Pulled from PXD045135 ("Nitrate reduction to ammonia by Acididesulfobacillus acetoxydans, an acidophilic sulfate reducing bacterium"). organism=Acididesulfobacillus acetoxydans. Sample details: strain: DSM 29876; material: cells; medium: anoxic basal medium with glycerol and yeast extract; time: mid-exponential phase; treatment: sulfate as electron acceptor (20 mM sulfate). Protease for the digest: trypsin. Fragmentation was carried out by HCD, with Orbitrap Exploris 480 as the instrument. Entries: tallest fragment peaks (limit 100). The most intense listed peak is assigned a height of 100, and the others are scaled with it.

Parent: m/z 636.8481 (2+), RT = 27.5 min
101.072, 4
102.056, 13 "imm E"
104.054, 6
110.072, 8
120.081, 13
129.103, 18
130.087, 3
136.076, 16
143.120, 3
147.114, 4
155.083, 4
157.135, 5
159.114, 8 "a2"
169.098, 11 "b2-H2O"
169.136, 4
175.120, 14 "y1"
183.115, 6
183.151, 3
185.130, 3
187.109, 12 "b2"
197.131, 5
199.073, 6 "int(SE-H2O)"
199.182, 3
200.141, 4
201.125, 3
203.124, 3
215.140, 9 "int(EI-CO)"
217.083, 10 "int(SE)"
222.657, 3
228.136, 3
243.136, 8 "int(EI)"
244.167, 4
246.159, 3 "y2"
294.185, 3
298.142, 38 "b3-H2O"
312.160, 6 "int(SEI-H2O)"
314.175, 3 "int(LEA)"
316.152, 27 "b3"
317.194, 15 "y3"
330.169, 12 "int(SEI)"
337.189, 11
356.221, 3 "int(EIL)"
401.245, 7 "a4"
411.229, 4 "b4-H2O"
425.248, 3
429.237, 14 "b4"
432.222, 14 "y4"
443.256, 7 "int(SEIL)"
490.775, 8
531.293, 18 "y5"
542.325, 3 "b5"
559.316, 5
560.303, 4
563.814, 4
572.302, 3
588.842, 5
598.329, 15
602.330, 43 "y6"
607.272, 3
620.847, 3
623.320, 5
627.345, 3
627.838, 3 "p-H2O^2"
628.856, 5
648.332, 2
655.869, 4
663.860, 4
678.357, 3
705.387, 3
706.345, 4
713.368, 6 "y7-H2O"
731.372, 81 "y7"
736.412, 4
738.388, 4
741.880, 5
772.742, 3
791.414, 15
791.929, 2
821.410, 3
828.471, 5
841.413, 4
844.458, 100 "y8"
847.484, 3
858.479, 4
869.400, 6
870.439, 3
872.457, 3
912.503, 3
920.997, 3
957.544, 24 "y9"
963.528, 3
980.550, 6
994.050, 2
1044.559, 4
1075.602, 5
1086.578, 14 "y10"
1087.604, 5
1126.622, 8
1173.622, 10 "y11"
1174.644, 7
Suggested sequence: VSEILEAVDAAR (99%)
Modifications: none
Calculated monoisotopic mass: 1271.6721 Da
Backbone bonds with an ion: 11 of 11